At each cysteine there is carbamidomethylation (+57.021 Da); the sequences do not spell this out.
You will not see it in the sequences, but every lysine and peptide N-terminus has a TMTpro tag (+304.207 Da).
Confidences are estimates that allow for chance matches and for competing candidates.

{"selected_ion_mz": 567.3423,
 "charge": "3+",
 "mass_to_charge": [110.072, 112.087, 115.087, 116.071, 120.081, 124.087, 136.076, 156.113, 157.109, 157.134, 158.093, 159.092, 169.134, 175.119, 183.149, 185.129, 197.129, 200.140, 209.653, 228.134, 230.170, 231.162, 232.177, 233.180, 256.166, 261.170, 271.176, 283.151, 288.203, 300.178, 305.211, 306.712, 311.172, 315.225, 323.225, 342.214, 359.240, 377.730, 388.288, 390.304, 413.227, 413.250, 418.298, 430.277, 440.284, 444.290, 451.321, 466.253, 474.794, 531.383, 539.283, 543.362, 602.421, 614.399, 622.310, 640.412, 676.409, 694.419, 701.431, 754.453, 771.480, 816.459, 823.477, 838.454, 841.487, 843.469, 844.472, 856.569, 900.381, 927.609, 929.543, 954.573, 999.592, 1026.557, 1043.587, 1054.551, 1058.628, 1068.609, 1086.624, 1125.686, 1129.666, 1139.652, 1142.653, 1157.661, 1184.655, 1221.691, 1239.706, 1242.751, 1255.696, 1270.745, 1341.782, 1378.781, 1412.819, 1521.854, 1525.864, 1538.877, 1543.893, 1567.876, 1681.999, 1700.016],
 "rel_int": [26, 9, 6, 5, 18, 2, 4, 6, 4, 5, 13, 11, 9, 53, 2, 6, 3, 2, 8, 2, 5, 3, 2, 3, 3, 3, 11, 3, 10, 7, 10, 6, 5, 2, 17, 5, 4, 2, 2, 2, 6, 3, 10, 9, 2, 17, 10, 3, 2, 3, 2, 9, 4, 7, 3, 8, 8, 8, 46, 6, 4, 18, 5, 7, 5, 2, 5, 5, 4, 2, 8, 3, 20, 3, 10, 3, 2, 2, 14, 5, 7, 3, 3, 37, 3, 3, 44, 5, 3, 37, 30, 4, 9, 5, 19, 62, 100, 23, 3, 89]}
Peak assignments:
175.119: y(1)
288.203: y(2)
359.240: y(3)
430.277: y(4)
543.362: y(5)
614.399: y(6)
701.431: y(7)
816.459: y(8)
929.543: y(9)
1043.587: y(10)
1142.653: y(11)
1239.706: y(12)
231.162: b(1)++
771.480: b(4)
999.592: b(6)
1086.624: b(7)
1157.661: b(8)
1270.745: b(9)
1341.782: b(10)
1412.819: b(11)
157.109: y(1)-H2O
158.093: y(1)-NH3
271.176: y(2)-NH3
342.214: y(3)-NH3
413.250: y(4)-NH3
1026.557: y(10)-NH3
1221.691: y(12)-H2O
640.412: b(3)-NH3
754.453: b(4)-NH3
377.730: b(4)-NH3++
1068.609: b(7)-H2O
1139.652: b(8)-H2O
1058.628: a(7)
1129.666: a(8)
1242.751: a(9)
1700.016: p
157.134: int. AL-CO
169.134: int. PV-CO
185.129: int. AL
197.129: int. PV
200.140: int. NL-CO
228.134: int. NL
256.166: int. ALA
311.172: int. PVN
539.283: int. PVNLD
112.087: imm R-NH3
Top hit: RPVNLDSALAALR, probability 99%
Modifications: only the fixed ones
Formula: C68[13C]7H131N21[15N]2O21
Cleavages seen: 12 of 12
Protein: Leucine repeat adapter protein 25 (FAM89B, Q8N5H3)
Taxon: Homo sapiens
Neutral mass: 1699.005 Da
Stretches of unproven order: none

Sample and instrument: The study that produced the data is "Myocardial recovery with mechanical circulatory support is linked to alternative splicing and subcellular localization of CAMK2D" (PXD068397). In terms of species, the sample is from Homo sapiens. Digestion: trypsin. Tandem mass spectra were obtained on Q Exactive HF-X. The software merged each recognised isotope cluster into one peak at charge 1.